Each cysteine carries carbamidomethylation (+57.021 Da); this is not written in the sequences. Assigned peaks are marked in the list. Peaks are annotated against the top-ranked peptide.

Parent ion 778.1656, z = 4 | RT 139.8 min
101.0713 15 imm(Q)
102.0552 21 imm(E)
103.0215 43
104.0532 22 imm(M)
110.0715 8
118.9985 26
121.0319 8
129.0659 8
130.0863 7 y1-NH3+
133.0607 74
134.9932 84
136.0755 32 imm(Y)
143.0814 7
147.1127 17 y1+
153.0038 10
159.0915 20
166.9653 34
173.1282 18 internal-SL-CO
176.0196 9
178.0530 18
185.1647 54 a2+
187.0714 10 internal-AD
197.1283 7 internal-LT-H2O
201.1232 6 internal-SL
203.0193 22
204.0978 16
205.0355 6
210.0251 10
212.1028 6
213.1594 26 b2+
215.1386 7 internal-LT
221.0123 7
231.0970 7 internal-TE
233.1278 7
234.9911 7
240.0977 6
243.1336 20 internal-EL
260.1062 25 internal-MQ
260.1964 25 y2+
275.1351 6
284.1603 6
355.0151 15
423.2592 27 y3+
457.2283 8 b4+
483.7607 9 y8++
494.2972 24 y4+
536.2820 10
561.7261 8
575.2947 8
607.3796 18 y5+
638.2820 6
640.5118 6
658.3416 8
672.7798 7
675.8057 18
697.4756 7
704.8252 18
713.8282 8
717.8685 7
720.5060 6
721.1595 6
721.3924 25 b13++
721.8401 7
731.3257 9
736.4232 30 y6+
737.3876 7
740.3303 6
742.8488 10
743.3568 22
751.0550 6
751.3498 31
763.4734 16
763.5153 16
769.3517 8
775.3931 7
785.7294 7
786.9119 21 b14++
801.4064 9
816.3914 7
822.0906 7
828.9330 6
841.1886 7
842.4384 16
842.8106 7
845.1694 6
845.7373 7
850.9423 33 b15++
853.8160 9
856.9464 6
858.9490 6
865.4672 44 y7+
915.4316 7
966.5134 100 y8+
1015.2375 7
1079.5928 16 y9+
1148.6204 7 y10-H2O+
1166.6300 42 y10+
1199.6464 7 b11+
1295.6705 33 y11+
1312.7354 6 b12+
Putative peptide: VLDELTLTKADLEMQIESLTEELAYLK selected as M+1
Assignment confidence: highly likely
Mods: none
Chemical formula: C138H230N30O48S
Calculated monoisotopic mass: 3107.6200 Da
Explained intensity: 48%
Residues the ladder does not order: V1-L2, D3-E4, L5-D11

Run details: The sample under study is from Homo sapiens. Experimental condition: strain: U2OS; material: cells; extract: SUMO-modified peptides enriched; method: Q Exactive HF, unfractionated; fraction: unfractionated. The proteins were cleaved with trypsin. Frag. method: HCD.